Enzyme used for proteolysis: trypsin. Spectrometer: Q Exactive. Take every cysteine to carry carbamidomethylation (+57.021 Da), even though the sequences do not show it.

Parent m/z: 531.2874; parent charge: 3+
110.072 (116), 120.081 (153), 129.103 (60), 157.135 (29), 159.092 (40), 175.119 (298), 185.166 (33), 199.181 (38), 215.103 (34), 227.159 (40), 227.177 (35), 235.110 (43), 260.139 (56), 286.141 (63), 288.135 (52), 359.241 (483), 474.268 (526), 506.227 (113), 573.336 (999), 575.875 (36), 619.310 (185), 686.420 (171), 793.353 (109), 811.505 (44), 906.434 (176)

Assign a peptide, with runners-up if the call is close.
TWKDFDLIVDALR (prob. 0.99)

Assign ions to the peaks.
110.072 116 ?
120.081 153 imm(F)
129.103 60 ?
157.135 29 ?
159.092 40 imm(W)
175.119 298 y1
185.166 33 ?
199.181 38 int(LI-28)
215.103 34 int(VD)
227.159 40 ?
227.177 35 int(LI)
235.110 43 ?
260.139 56 a2
286.141 63 int(VDA)
288.135 52 b2
359.241 483 y3
474.268 526 y4
506.227 113 int(KDFD)
573.336 999 y5
575.875 36 ?
619.310 185 ?
686.420 171 y6
793.353 109 b6
811.505 44 ?
906.434 176 b7

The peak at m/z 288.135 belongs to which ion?
mz=288.135; ion=b2; description=the first 2 residues (TW), charge 1+

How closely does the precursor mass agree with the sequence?
Calculated m/z: 531.2875; error: -0.1 ppm.

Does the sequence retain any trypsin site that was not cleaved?
Missed sites: 1, after K3.

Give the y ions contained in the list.
y1, y3, y4, y5 and y6.